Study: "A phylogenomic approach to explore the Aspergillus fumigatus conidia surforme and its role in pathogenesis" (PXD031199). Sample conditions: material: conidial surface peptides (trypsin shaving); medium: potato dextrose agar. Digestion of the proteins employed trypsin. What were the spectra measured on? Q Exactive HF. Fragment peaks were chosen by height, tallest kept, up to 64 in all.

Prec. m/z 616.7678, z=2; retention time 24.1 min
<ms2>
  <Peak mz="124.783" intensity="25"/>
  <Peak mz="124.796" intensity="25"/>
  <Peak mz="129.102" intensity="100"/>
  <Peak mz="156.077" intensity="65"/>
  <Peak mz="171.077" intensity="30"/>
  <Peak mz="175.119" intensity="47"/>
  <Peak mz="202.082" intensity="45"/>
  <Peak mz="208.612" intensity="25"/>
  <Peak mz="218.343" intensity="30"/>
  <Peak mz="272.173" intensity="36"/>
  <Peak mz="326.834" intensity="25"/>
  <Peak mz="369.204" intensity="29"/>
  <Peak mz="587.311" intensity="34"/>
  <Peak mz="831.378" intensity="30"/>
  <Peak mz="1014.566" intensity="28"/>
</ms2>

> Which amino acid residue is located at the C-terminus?
R, arginine.

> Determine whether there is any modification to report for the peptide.
Modifications to report: none.

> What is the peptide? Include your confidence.
SNAEDEFAHGR
Confidence in the match: 0.99

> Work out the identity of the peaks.
y1 175.119
b2 202.082
y5 587.311
y7 831.378
y3 369.204

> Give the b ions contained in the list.
b2.

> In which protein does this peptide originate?
Fatty acid synthase subunit alpha (An01g00060, A0A9W5ZIK5, Aspergillus niger), residues 1325 to 1335 (other genes whose proteins hold it: 8).

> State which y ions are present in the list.
y1, y3, y5 and y7.

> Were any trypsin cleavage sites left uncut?
No site was missed.